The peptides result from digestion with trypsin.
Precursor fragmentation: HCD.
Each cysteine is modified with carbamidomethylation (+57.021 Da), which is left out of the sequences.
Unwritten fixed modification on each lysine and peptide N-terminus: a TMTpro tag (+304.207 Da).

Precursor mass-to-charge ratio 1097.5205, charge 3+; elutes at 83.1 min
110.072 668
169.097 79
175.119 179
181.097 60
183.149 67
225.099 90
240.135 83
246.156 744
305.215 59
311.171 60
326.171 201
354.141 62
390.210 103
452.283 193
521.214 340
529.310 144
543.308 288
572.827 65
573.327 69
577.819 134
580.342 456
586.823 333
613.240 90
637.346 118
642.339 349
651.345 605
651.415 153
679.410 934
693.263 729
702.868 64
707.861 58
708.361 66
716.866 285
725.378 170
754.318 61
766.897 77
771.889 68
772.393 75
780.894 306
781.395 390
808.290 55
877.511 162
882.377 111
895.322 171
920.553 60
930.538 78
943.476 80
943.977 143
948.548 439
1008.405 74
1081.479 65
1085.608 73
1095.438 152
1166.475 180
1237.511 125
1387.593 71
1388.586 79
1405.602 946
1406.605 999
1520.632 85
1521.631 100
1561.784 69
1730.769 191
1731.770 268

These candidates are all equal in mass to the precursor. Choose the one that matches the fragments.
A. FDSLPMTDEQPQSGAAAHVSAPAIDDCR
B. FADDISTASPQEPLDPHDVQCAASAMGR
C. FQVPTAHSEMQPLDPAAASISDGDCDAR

Option: C; peptide: FQVPTAHSEMQPLDPAAASISDGDCDAR. Matching b and y ions: 2 for A, 2 for B and 26 for C.

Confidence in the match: very high
Labelled peaks:
ion	m/z
Imm-H	110.072
internal PA	169.097
y1	175.119
y3 2+	181.097
internal HS	225.099
internal PAA	240.135
y2	246.156
tag ion	305.215
internal PAAA	311.171
internal PLD	326.171
internal HSE	354.141
b1	452.283
y4	521.214
b7 2+	543.308
b8-H2O 2+	577.819
b2	580.342
b8 2+	586.823
b9-H2O 2+	642.339
b9 2+	651.345
a3	651.415
b3	679.410
y6	693.263
b10-H2O 2+	707.861
b10-H2O 2+ iso1	708.361
b10 2+	716.866
b11-H2O 2+	771.889
b11-H2O 2+ iso1	772.393
b11 2+	780.894
b11 2+ iso1	781.395
y7	808.290
b5	877.511
y8	895.322
a6	920.553
b6-H2O	930.538
b14 2+	943.476
b14 2+ iso1	943.977
b6	948.548
y9	1008.405
b7	1085.608
y10	1095.438
y11	1166.475
y12	1237.511
y14-H2O	1387.593
y14-NH3	1388.586
y14	1405.602
y14 iso1	1406.605
y15	1520.632
y15 iso1	1521.631
y17	1730.769
y17 iso1	1731.770